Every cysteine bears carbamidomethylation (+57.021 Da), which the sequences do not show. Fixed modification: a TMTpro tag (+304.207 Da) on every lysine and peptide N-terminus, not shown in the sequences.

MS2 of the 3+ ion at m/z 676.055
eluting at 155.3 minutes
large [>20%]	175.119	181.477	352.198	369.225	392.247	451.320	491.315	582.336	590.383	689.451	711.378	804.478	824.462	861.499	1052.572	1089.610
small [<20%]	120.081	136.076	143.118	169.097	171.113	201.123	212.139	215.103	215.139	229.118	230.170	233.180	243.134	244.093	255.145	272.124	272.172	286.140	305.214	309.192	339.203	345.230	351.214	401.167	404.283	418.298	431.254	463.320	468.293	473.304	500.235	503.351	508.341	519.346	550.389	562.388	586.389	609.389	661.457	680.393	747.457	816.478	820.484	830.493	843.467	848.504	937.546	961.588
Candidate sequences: {"SVVVN[Deamidated]GIDLLENVPPR": "99%"}
PTMs: deamidation on N5; Formula: C84[13C]7H153N21[15N]2O28; Calculated mass: 2025.1431 Da; Intensity explained: 75%; Observed mass: 2025.143 Da
Fragment matches: 143.118 int(GI-28); 171.113 int(GI); 175.119 y1; 201.123 int(ID-28); 215.103 int(VN[Deamidated]); 215.139 int(LE-28); 229.118 int(ID); 243.134 int(LE); 244.093 int(EN); 255.145 y2-17; 272.124 int(VN[Deamidated]G); 272.172 y2; 286.140 int(N[Deamidated]GI); 305.214 whole tag; 351.214 y3-18; 352.198 y3-17; 369.225 y3; 392.247 b1; 401.167 int(N[Deamidated]GID); 463.320 a2; 468.293 y4; 473.304 b2-18; 491.315 b2; 562.388 a3; 582.336 y5; 590.383 b3; 661.457 a4; 689.451 b4; 711.378 y6; 804.478 b5; 824.462 y7; 861.499 b6; 937.546 y8; 1052.572 y9; 1089.610 b8

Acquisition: The study's record names Homo sapiens and Mus musculus. Experimental condition: run type: fraction series; material: hippocampus; tmt channels: wild type and Crbn knockout mice (4 each); fraction: 7. Digestion: trypsin. Acquired on Orbitrap Eclipse with HCD.